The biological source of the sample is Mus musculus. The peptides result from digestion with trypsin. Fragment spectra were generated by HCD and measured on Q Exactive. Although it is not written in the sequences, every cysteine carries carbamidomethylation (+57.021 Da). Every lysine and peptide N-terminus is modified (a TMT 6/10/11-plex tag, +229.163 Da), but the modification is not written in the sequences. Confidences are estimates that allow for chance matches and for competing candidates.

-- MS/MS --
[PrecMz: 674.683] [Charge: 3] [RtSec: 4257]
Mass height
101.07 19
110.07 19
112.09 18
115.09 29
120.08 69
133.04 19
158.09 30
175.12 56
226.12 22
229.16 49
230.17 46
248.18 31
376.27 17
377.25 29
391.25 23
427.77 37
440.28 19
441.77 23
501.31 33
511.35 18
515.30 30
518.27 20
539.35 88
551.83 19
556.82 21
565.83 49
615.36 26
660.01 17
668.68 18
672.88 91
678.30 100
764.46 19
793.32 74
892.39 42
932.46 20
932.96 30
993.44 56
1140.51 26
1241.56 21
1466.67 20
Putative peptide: ARVPQTFTVDCSQAGR
ID confidence: 99%
Chemical formula: C82[13C]4H141N26[15N]O27S
Monoisotopic mass: 2021.0315 Da
Explained intensity: 79%
Protein's organism: Mus musculus
Neutral mass: 2021.027 Da
Interpreted peaks: {"678.30": "y6", "672.88": "b10^2", "539.35": "b3-NH3", "793.32": "y7", "120.08": "imm. F", "175.12": "y1", "993.44": "y9", "565.83": "b8^2", "229.16": "b2^2", "230.17": "whole tag", "892.39": "y8", "515.30": "b7^2", "158.09": "y1-NH3", "1140.51": "y10", "615.36": "b9^2", "441.77": "b6^2", "391.25": "b5^2", "226.12": "internal PQ", "1241.56": "y11", "556.82": "b8-H2O^2", "518.27": "y5", "1466.67": "y13", "133.04": "imm. C(cam)", "764.46": "b5-NH3", "101.07": "imm. Q", "440.28": "b2-NH3", "668.68": "precursor-H2O^3", "112.09": "imm. R-NH3"}